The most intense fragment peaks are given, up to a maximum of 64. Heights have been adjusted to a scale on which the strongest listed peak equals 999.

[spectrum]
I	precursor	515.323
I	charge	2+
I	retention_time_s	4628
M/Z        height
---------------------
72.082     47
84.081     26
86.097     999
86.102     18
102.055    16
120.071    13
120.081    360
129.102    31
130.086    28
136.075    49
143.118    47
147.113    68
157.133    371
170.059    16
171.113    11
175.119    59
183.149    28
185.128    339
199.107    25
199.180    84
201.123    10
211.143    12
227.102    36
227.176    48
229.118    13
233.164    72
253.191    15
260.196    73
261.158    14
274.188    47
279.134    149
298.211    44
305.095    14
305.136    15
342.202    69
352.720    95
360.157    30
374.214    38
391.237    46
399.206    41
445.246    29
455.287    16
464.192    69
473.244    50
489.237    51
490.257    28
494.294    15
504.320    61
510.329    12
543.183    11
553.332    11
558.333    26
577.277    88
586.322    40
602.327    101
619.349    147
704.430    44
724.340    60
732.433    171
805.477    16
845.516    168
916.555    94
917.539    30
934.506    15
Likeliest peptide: LALLDLMLK [confident, 99%]
Mods: none; Elemental formula: C48H88N10O12S; Matched intensity: 64%; Observed mass: 1028.631 Da; Order not shown by the fragments: none
Annotation:
147.11	y1
260.20	y2
391.24	y3
504.32	y4
619.35	y5
732.43	y6
845.52	y7
916.56	y8
185.13	b2
298.21	b3
129.10	y1-H2O
130.09	y1-NH3
374.21	y3-NH3
602.33	y5-NH3
157.13	a2
199.18	LL-CO internal
201.12	LD-CO internal
227.18	LL internal
229.12	LD internal
342.20	LLD internal
360.16	DLM internal
455.29	LLDL internal
473.24	LDLM internal
84.08	K-NH3 immonium
86.10	L/I immonium

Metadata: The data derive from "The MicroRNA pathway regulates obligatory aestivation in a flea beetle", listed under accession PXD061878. The specimen is from Psylliodes chrysocephalus. The study asks whether the microRNA pathway regulates obligatory summer dormancy (aestivation) in the cabbage stem flea beetle. Female adults fed dsRNA against Dicer-1 and Drosha, or control dsRNA against GFP, were sampled before aestivation (5 days) and during aestivation (15 days), with controls also at 30 days. Whole-body proteomes were compared by label-free quantification. Recorded for this sample: material: whole body, adult females (pool of 4). Peptides were produced with trypsin as the protease. These are HCD spectra acquired on Q Exactive.